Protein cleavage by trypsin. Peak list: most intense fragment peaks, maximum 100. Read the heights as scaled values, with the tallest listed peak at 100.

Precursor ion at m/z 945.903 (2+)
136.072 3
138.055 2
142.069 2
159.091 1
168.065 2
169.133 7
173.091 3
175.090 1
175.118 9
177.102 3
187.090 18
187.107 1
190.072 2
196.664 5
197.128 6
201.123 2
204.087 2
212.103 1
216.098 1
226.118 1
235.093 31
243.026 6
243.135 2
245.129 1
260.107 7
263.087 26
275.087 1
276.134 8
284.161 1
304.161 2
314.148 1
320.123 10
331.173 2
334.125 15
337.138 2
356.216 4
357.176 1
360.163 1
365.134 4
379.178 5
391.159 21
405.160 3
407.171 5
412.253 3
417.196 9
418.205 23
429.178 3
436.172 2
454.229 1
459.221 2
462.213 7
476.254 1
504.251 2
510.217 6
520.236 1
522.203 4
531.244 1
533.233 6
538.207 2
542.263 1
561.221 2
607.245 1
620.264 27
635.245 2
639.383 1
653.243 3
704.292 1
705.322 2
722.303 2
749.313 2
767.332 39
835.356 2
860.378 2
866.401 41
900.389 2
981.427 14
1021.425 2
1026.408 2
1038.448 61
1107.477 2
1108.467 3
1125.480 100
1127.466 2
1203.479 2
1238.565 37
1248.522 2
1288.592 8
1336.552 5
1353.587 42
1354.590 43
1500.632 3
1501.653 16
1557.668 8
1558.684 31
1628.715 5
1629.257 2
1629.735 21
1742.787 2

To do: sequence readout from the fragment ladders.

For precursor m/z 945.903 and charge 2+: neutral mass 1889.791 Da.

Reading from the C-terminal end, the y series starts at water plus a proton (19.018):
y1 175.118: +156.100 = R
y2 304.161: +129.043 = E
y3 418.205: +114.044 = N
y4 533.233: +115.028 = D
y5 620.264: +87.031 = S
y6 767.332: +147.068 = F
y7 866.401: +99.069 = V
y8 981.427: +115.026 = D
y9 1038.448: +57.021 = G
y10 1125.480: +87.032 = S
y11 1238.565: +113.085 = L/I
y12 1353.587: +115.022 = D
y14 1557.668: +204.081 = tentatively F + G, order unknown
y15 1628.715: +71.047 = A
Delta (MH+ - last y): 262.08 = tentatively D + F, or M + M, order unknown

b ions read from the N-terminal end; the starting point is a proton (1.007):
b2 263.087: +262.080 = tentatively D + F, or D + M(+15.99), or M + M, order unknown
b3 334.125: +71.038 = A
b ion 653.243: +319.118 = an unread stretch

That gives [262.080]A[204.081]DLSGDVFSDNER; these steps do not settle the rest. L = Leu or Ile.

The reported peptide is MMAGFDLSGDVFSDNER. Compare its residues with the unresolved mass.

MM accounts for the 262.080 gap (calc. 262.081).
GF accounts for the 204.081 gap (calc. 204.090).
Whole peptide: calculated 1889.792 Da, measured 1889.791.

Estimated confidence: very strong, 99%
Ions assigned: y10 = 1125.480 | y9 = 1038.448 | y12 isotope = 1354.590 | y12 = 1353.587 | y7 = 866.401 | y6 = 767.332 | y11 = 1238.565 | a2 = 235.093 | y5 = 620.264 | b2 = 263.087 | y3 = 418.205 | int. AGFD = 391.159 | b3 = 334.125 | y8 = 981.427 | int. GFD = 320.123 | y1 = 175.118 | int. AGF = 276.134 | y14 = 1557.668 | int. MAG = 260.107 | y4 = 533.233 | int. MAGF = 407.171 | y12-NH3 = 1336.552 | y15 = 1628.715 | b6 = 653.243 | y10-H2O = 1107.477 | int. LS = 201.123 | y2 = 304.161 | y9-NH3 = 1021.425 | b8-H2O = 835.356 | y6-H2O = 749.313